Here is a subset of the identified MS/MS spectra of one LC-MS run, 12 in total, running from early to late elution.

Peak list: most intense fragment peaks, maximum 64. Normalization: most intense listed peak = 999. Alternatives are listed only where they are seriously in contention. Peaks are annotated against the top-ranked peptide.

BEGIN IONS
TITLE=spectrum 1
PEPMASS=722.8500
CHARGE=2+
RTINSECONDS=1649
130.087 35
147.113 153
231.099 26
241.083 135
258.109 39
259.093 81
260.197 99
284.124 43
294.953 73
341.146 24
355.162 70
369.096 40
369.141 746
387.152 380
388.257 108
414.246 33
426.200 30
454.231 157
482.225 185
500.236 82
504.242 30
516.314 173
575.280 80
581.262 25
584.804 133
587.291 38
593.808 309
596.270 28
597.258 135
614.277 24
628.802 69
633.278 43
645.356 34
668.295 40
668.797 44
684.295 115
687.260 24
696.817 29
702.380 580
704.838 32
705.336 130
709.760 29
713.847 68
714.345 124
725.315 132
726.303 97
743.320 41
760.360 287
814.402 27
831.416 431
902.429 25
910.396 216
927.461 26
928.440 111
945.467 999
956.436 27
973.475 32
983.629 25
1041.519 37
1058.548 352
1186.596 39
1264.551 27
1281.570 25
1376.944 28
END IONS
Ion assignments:
y1 +K 147.113
y2 +L 260.197
y3 +Q 388.257
y4 +Q 516.314
y5 +E 645.356
y6 +G 702.380
y7 +E 831.416
y8 +N 945.467
y9 +I 1058.548
y10 +Q 1186.596
y10 2+ 593.808
b2 +EE 259.093
b3 +Q 387.152
b4 +I 500.236
b5 +N 614.277
b6 +E 743.320
y1-NH3 130.087
y7-NH3 814.402
y8-H2O 927.461
y8-NH3 928.440
y9-NH3 1041.519
y10-H2O 2+ 584.804
b2-H2O 241.083
b3-H2O 369.141
b4-H2O 482.225
b5-H2O 596.270
b5-NH3 597.258
b6-H2O 725.315
b11-NH3 1281.570
a2 231.099
prec-H2O 2+ 713.847
int. EQ 258.109
Proposed sequence: EEQINEGEQQLK
Reliability: very strong, 99%
Explained intensity: 73%
Bonds covered: 10 of 11
Source protein: Sorting nexin-4 (SNX4, O95219)
Residues: 379-390

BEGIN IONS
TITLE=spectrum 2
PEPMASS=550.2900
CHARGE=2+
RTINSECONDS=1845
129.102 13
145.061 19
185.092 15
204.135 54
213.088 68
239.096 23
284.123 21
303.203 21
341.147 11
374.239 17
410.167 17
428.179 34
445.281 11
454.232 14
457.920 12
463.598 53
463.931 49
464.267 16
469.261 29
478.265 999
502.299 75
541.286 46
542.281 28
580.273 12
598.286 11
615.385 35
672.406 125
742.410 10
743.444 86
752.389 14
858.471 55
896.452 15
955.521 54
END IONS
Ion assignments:
y2 +GK 204.135
y3 +V 303.203
y4 +A 374.239
y5 +A 445.281
y6 +G 502.299
y7 +L 615.385
y8 +G 672.406
y9 +A 743.444
y10 +D 858.471
y11 +P 955.521
y11 2+ 478.265
b2 +GS 145.061
b5 +PDA 428.179
b7 +GL 598.286
b11 896.452
y1-H2O 129.102
y11-H2O 2+ 469.261
b5-H2O 410.167
b7-H2O 580.273
prec-H2O 2+ 541.286
int. SP 185.092
int. PD 213.088
int. PDA 284.123
int. PDAG 341.147
int. PDAGL 454.232
Proposed sequence: GSPDAGLGAAVGK
Reliability: very strong, 99%
Explained intensity: 90%
Bonds covered: 10 of 12
Source protein: Sorting nexin-4 (SNX4, O95219)
Residues: 21-33

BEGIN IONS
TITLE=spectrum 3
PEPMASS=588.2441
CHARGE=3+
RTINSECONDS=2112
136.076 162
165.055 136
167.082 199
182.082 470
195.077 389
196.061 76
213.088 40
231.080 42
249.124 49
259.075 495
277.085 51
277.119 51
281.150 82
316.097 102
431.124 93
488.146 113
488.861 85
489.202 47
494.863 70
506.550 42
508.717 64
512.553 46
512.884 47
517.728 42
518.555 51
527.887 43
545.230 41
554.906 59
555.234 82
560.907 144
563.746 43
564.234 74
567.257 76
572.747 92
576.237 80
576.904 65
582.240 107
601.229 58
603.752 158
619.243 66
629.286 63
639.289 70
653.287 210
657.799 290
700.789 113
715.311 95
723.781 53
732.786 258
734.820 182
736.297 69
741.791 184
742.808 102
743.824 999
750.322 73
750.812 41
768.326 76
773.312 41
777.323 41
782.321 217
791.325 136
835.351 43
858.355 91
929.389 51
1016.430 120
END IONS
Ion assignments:
y1 +Y 182.082
y2 +V 281.150
y7 858.355
y8 +A 929.389
y9 +S 1016.430
y9 2+ 508.717
y10 2+ +Q 572.747
y11 2+ +L 629.286
y12 2+ +G 657.799
y13 2+ +D 715.311
y14 2+ +G 743.824
y15 3+ +M(ox) 545.230
b2 +EM(ox) 277.085
b6 619.243
b14 2+ 741.791
b15 2+ +V 791.325
y10-H2O 2+ 563.746
y10-NH3 2+ 564.234
y14-H2O 2+ 734.820
b2-CH4SO 213.088
b2-H2O 259.075
b3-H2O 316.097
b4-H2O 431.124
b5-H2O 488.146
b6-H2O 601.229
b14-H2O 2+ 732.786
b15-H2O 2+ 782.321
prec-H2O 3+ 582.240
imm(Y) 136.076
Proposed sequence: EM(ox)GDGLQSAGHHMDVY
Reliability: very strong, 99%
Explained intensity: 62%
Bonds covered: 11 of 15
Source protein: Sorting nexin-4 (SNX4, O95219)
Residues: 271-286

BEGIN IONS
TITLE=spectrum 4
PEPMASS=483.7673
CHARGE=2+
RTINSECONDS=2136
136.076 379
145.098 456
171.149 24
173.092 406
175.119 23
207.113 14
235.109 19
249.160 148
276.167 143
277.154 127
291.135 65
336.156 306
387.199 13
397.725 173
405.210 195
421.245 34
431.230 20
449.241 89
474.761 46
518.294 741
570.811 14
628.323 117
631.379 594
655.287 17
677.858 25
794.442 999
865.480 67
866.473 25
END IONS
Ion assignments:
y1 +R 175.119
y2 +T 276.167
y3 +E 405.210
y4 +I 518.294
y5 +L 631.379
y6 +Y 794.442
y6 2+ 397.725
y7 +A 865.480
b2 +TA 173.092
b3 +Y 336.156
b4 +L 449.241
y3-H2O 387.199
b4-H2O 431.230
a2 145.098
a4 421.245
prec-H2O 2+ 474.761
int. AY-CO 207.113
int. AY 235.109
int. YL-CO 249.160
int. YL 277.154
imm(Y) 136.076
Proposed sequence: TAYLIETR
Reliability: very strong, 99%
Explained intensity: 95%
Bonds covered: 7 of 7
Source protein: Sorting nexin-4 (SNX4, O95219)
Residues: 81-88

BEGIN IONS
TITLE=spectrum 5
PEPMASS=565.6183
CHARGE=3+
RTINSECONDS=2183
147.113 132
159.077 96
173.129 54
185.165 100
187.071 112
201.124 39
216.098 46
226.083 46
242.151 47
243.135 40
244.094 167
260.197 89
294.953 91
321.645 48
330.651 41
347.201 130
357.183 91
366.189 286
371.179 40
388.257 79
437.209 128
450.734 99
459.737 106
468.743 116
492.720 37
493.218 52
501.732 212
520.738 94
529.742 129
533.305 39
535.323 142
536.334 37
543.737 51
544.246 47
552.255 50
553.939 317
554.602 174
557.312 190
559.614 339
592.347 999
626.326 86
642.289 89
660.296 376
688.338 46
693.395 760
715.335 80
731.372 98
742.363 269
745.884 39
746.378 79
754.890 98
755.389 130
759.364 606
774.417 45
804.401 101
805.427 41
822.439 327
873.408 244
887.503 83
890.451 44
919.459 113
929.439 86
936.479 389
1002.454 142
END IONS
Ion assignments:
y1 +K 147.113
y2 +L 260.197
y3 +Q 388.257
y4 +F 535.323
y5 +G 592.347
y6 +T 693.395
y6 2+ 347.201
y7 +E 822.439
y8 +N 936.479
y8 2+ 468.743
b5 660.296
b5 2+ 330.651
b6 +V 759.364
b7 +N 873.408
b7 2+ 437.209
b8 +E 1002.454
b8 2+ 501.732
b9 2+ +T 552.255
y8-NH3 919.459
y8-H2O 2+ 459.737
b5-H2O 642.289
b5-H2O 2+ 321.645
b6-H2O 2+ 371.179
b8-H2O 2+ 492.720
b8-NH3 2+ 493.218
b9-NH3 2+ 543.737
a6 731.372
prec-H2O 3+ 559.614
int. TG 159.077
int. TV-CO 173.129
int. TV 201.124
int. NE-CO 216.098
int. NE-H2O 226.083
int. QL 242.151
int. NE 244.094
Proposed sequence: N(deam)WKETVNETGFQLK
Reliability: very strong, 99%
Explained intensity: 68%
Bonds covered: 9 of 13
Source protein: Sorting nexin-4 (SNX4, O95219)
Residues: 186-199

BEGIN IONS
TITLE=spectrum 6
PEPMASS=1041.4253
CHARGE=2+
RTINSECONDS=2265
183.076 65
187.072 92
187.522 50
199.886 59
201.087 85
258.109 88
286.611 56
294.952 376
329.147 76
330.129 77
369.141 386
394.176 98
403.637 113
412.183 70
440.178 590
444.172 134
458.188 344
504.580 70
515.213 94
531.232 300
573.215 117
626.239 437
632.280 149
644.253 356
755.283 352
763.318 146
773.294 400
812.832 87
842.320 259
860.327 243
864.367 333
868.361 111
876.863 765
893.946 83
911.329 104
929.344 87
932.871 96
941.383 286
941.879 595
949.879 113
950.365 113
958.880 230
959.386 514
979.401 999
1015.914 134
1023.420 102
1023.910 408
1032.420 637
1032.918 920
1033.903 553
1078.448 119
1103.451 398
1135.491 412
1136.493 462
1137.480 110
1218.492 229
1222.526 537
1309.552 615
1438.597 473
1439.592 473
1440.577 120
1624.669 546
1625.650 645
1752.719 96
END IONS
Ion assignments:
y3 +NNF 394.176
y4 +H 531.232
y5 +T 632.280
y6 +M 763.318
y7 +T 864.367
y8 +D 979.401
y10 +GV 1135.491
y11 +S 1222.526
y12 +S 1309.552
y13 +E 1438.597
y15 +GE 1624.669
y15 2+ 812.832
y17 +GA 1752.719
y17 2+ 876.863
y18 2+ +E 941.383
b2 +EA 201.087
b3 +E 330.129
b5 +GA 458.188
b6 +G 515.213
b7 +E 644.253
b8 +E 773.294
b9 +S 860.327
b12 +SGV 1103.451
b13 +D 1218.492
b19 2+ 958.880
y17-NH3 2+ 868.361
y18-NH3 2+ 932.871
b2-H2O 183.076
b4-H2O 369.141
b5-H2O 440.178
b7-H2O 626.239
b8-H2O 755.283
b9-H2O 842.320
b10-H2O 929.344
b19-H2O 2+ 949.879
b19-NH3 2+ 950.365
prec-H2O 2+ 1032.420
prec-NH3 2+ 1032.918
int. EG 187.072
int. AEG 258.109
int. AEGA 329.147
y18 2+ isotope 941.879
b19 2+ isotope 959.386
y10 isotope 1136.493
y13 isotope 1439.592
Proposed sequence: EAEGAGEESSGVDTMTHNNF
Reliability: very strong, 99%
Explained intensity: 81%
Bonds covered: 15 of 19
Source protein: Sorting nexin-4 (SNX4, O95219)
Residues: 34-53

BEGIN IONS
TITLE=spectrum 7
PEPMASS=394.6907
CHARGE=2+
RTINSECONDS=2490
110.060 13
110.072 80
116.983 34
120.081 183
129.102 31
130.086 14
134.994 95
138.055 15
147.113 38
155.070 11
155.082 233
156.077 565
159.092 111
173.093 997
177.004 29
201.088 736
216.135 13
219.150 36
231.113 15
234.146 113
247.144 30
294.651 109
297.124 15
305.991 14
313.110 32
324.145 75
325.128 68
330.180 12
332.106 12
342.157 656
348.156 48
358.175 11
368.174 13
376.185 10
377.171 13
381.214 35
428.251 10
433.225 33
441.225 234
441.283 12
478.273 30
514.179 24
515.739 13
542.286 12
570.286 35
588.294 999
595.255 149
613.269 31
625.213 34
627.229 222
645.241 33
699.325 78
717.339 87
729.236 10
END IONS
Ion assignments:
y1 +H 156.077
y2 +W 342.157
y3 +V 441.225
y4 +F 588.294
y4 2+ 294.651
y5 +E 717.339
b2 +AE 201.088
b3 +F 348.156
y2-H2O 324.145
y4-H2O 570.286
y5-H2O 699.325
a2 173.093
int. FV-CO 219.150
int. FV 247.144
int. EFV-H2O 358.175
int. EFV 376.185
int. FVW 433.225
imm(H) 110.072
imm(F) 120.081
imm(W) 159.092
Proposed sequence: AEFVWH
Reliability: very strong, 98%
Explained intensity: 78%
Bonds covered: 5 of 5
Source protein: Sorting nexin-4 (SNX4, O95219)
Residues: 134-139

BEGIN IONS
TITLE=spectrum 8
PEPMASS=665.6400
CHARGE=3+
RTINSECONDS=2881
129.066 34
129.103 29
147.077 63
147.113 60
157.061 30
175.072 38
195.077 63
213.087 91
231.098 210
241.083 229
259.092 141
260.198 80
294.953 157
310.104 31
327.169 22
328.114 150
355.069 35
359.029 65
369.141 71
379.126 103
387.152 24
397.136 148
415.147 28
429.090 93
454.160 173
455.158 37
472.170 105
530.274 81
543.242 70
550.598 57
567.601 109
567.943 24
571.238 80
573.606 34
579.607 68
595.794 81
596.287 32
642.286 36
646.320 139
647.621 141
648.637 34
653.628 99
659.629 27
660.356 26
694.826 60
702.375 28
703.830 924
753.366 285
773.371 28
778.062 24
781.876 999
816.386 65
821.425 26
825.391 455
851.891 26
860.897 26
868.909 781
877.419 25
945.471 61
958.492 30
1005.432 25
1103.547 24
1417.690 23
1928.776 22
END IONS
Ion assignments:
y1 +K 147.113
y2 +L 260.198
y6 821.425
y7 +H 958.492
y8 2+ +T 530.274
y9 2+ +M 595.794
y10 2+ +T 646.320
y11 2+ +D 703.830
y12 2+ +V 753.366
y13 2+ +G 781.876
y14 2+ +S 825.391
y14 3+ 550.598
y15 2+ +S 868.909
y15 3+ 579.607
b2 +EE 259.092
y1-H2O 129.103
y11-H2O 2+ 694.826
y14-H2O 2+ 816.386
b2-H2O 241.083
b3-H2O 328.114
b4-H2O 415.147
b5-H2O 472.170
b6-H2O 571.238
a2 231.098
prec-H2O 3+ 659.629
int. SS-CO 147.077
int. SS-H2O 157.061
int. SS 175.072
Proposed sequence: EESSGVDTMTHNNFWLK
Reliability: strong, 90%
Explained intensity: 72%
Bonds covered: 12 of 16
Source protein: Sorting nexin-4 (SNX4, O95219)
Residues: 40-56

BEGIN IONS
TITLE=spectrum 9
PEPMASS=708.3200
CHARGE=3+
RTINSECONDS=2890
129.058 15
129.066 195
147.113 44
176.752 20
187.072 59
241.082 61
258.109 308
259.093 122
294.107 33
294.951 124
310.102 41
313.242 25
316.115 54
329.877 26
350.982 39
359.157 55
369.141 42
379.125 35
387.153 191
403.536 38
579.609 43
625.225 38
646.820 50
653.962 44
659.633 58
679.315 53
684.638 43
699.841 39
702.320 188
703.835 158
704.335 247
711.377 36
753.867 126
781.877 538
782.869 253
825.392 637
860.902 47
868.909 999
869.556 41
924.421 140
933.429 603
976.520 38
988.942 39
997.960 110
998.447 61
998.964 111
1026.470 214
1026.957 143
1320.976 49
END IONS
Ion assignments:
y1 +K 147.113
y11 2+ 703.835
y13 2+ +GV 781.877
y14 2+ +S 825.392
y15 2+ +S 868.909
y16 2+ +E 933.429
y17 2+ +E 997.960
y18 2+ +G 1026.470
b2 +AG 129.066
b3 +E 258.109
b4 +E 387.153
y16-H2O 2+ 924.421
b4-H2O 369.141
a4 359.157
prec-H2O 3+ 702.320
int. GE 187.072
int. EE-H2O 241.082
int. EE 259.093
int. GEE 316.115
y11 2+ isotope 704.335
Proposed sequence: AGEESSGVDTMTHNNFWLK
Reliability: strong, 90%
Explained intensity: 74%
Bonds covered: 8 of 18
Source protein: Sorting nexin-4 (SNX4, O95219)
Residues: 38-56

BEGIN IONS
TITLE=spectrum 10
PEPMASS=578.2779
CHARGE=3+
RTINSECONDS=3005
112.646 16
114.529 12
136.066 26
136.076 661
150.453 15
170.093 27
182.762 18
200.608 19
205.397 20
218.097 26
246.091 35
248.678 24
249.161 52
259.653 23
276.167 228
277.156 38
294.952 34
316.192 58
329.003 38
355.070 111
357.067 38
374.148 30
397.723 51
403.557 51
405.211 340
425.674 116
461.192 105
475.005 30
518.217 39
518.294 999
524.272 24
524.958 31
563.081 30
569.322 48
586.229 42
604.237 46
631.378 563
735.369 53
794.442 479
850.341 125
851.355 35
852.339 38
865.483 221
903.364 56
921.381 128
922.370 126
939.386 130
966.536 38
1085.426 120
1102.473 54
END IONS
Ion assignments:
y2 +TR 276.167
y3 +E 405.211
y4 +I 518.294
y4 2+ 259.653
y5 +L 631.378
y5 2+ 316.192
y6 +Y 794.442
y6 2+ 397.723
y7 +A 865.483
y8 +T 966.536
b2 +NM 246.091
b3 +Q 374.148
b5 +ET 604.237
b8 +YTA 939.386
y12-H2O 2+ 735.369
b5-H2O 586.229
b7-H2O 850.341
b8-H2O 921.381
b8-NH3 922.370
b9-NH3 1085.426
a2 218.097
int. YL-CO 249.161
int. YL 277.156
imm(Y) 136.076
Proposed sequence: NMQETYTAYLIETR
Reliability: very strong, 99%
Explained intensity: 81%
Bonds covered: 10 of 13
Source protein: Sorting nexin-4 (SNX4, O95219)
Residues: 75-88

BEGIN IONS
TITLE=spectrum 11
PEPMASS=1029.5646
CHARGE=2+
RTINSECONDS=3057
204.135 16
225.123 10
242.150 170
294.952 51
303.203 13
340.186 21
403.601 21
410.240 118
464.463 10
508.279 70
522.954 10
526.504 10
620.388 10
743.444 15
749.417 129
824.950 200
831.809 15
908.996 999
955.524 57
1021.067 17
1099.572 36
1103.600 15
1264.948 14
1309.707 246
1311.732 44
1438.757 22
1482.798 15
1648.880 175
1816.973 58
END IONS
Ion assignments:
y2 +GK 204.135
y3 +V 303.203
y9 743.444
y11 +PD 955.524
y13 +GS 1099.572
y15 +PL 1309.707
y16 +E 1438.757
y18 +PL 1648.880
y18 2+ 824.950
y20 +PA 1816.973
y20 2+ 908.996
b2 +LQ 242.150
b4 +PA 410.240
b6 +PL 620.388
b7 +E 749.417
b11 1103.600
b2-NH3 225.123
prec-NH3 2+ 1021.067
int. PLE 340.186
int. PAPLE 508.279
Proposed sequence: LQPAPLEPLGSPDAGLGAAVGK
Reliability: strong, 90%
Explained intensity: 93%
Bonds covered: 9 of 21
Source protein: Sorting nexin-4 (SNX4, O95219)
Residues: 12-33

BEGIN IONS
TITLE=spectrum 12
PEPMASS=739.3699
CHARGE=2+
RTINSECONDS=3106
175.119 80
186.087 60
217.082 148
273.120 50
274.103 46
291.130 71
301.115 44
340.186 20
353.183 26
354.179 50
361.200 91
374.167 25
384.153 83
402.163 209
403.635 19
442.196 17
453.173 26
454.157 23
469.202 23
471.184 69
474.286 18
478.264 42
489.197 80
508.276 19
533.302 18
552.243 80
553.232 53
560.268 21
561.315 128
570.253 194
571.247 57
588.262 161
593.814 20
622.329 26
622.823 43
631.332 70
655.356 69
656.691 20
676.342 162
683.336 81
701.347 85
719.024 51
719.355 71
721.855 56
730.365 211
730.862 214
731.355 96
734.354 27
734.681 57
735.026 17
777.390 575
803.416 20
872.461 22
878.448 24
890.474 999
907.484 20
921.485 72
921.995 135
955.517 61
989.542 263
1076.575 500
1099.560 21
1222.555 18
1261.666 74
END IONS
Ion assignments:
y1 +R 175.119
y2 +W 361.200
y3 +L 474.286
y4 +S 561.315
y5 +D 676.342
y6 +T 777.390
y7 +L 890.474
y8 +V 989.542
y9 +S 1076.575
y11 +GQ 1261.666
y11 2+ 631.332
b2 +TD 217.082
b3 +G 274.103
b4 +Q 402.163
b5 +S 489.197
b6 +V 588.262
b7 +L 701.347
y7-H2O 872.461
y10-H2O 2+ 593.814
y11-H2O 2+ 622.329
y11-NH3 2+ 622.823
b4-H2O 384.153
b5-H2O 471.184
b6-H2O 570.253
b7-H2O 683.336
a4 374.167
a6 560.268
prec-H2O 2+ 730.365
prec-NH3 2+ 730.862
int. GQ 186.087
int. GQS 273.120
int. DGQ 301.115
Proposed sequence: TDGQSVLTDSLWR
Reliability: very strong, 99%
Explained intensity: 78%
Bonds covered: 11 of 12
Source protein: Sorting nexin-4 (SNX4, O95219)
Residues: 93-105

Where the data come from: The sample was prepared from Homo sapiens. Note that fragmentation was by HCD.